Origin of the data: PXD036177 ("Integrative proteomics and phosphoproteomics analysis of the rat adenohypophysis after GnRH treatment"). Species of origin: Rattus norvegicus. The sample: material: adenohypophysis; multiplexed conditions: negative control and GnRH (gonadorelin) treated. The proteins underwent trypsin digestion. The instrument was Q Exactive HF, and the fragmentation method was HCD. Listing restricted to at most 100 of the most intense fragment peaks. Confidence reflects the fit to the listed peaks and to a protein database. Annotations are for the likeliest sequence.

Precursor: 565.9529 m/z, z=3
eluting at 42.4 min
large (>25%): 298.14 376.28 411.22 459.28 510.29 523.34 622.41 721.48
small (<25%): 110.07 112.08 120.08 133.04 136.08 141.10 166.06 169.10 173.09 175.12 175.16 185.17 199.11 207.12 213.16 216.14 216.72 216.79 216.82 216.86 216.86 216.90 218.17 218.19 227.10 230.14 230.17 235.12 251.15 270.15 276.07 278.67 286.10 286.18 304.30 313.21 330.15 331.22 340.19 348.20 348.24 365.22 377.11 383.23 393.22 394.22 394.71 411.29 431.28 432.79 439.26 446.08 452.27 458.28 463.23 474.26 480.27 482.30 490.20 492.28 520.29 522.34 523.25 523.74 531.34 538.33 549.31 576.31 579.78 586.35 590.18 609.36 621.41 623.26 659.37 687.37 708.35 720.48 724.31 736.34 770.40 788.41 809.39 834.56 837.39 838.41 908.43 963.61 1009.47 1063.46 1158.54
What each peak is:
| m/z | ion |
|---|---|
| 459.28 | b2 |
| 173.09 | y2 |
| 230.17 | intact tag |
| 110.07 | imm. H |
| 687.37 | b4 |
| 520.29 | y5 |
| 331.22 | b1 |
| 1063.46 | b7 |
| 788.41 | b5 |
| 133.04 | imm. C(cam) |
| 1009.47 | y9 |
| 1158.54 | b8-H2O |
| 431.28 | a2 |
| 286.18 | y3 |
| 659.37 | a4 |
| 770.40 | b5-H2O |
| 538.33 | b3-H2O |
| 908.43 | y8 |
Ranking:
1) [TMT6plex]-TQPMTC[Carbamidomethyl]DLPHLPG, moderate
2) [TMT6plex]-TQPMTC[Carbamidomethyl]DLHPLPG, very weak
Two adjacent residues could be the other way round.
Observed mass: 1694.837 Da